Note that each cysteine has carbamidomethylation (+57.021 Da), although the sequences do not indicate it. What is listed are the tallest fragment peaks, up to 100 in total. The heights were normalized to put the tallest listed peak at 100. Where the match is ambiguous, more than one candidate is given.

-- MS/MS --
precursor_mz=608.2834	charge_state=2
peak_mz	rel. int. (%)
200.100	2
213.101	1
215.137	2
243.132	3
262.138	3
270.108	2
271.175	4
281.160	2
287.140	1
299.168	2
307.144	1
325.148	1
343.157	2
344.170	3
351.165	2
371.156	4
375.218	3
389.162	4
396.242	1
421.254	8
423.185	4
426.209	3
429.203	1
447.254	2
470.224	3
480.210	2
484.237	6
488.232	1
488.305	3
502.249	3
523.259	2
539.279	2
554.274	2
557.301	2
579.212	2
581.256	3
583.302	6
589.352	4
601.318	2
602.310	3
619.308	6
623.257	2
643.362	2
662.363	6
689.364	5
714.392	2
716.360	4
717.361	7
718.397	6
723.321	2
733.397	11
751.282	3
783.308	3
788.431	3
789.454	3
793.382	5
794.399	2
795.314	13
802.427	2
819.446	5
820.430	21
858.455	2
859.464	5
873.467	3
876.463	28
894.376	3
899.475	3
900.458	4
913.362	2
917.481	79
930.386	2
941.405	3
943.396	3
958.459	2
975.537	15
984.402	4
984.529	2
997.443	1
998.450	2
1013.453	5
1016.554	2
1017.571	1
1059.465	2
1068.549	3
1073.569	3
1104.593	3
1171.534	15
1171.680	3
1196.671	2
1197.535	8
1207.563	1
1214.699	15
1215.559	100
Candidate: TLADAEGDVFR + a sodium ion in place of a proton (+21.982 Da) (site open) (40%)
Observed mass: 1214.552 Da
Fragment matches: y3 +VFR (421.254), y7 (793.382), y8 +D(+21.98) (930.386), b2 +TL (215.137), b4 +AD(+21.98) (423.185), b6 +AE (623.257), b8 +GD (795.314), b9 +V (894.376), y8-NH3 (913.362), y9-NH3 (984.402), parent (1215.559)

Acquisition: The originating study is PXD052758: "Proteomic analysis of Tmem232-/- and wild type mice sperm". This sample is of Mus musculus origin. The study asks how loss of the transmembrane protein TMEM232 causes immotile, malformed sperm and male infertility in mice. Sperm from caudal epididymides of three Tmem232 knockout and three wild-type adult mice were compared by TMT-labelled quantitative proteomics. The protein sample was treated with trypsin for digestion. The instrument in this experiment was timsTOF Pro. Charge deconvolution was applied to those fragments whose charge was readable.